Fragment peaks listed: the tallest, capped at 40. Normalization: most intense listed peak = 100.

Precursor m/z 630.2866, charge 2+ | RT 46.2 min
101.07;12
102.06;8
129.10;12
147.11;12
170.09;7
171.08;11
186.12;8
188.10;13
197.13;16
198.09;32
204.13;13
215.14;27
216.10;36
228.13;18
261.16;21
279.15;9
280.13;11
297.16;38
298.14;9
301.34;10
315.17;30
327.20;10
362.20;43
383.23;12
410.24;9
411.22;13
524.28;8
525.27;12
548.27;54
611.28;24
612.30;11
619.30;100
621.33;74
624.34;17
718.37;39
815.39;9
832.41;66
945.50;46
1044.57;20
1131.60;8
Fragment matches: 147.11 is y1 +K | 611.28 is y5 | 129.10 is y1-H2O | 102.06 is a1 | 215.14 is a2
Assignment: EIENYPTCYK [possible]
Observed mass: 1258.559 Da
Likely interfering peptide: QSVLNVAGETGGK, 2+, precursor 630.33. Ions: 204.13 is y2 | 216.10 is b2 | 261.16 is y3 | 315.17 is b3 | 362.20 is y4 | 548.27 is y6 | 619.30 is y7 | 718.37 is y8 | 832.41 is y9 | 945.50 is y10 | 1044.57 is y11 | 1131.60 is y12

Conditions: The sample was prepared from Mus musculus. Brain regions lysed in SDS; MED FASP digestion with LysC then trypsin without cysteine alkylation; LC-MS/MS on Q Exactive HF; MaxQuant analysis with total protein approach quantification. The peptides come from proteins digested with trypsin. Acquired on Q Exactive HF with HCD.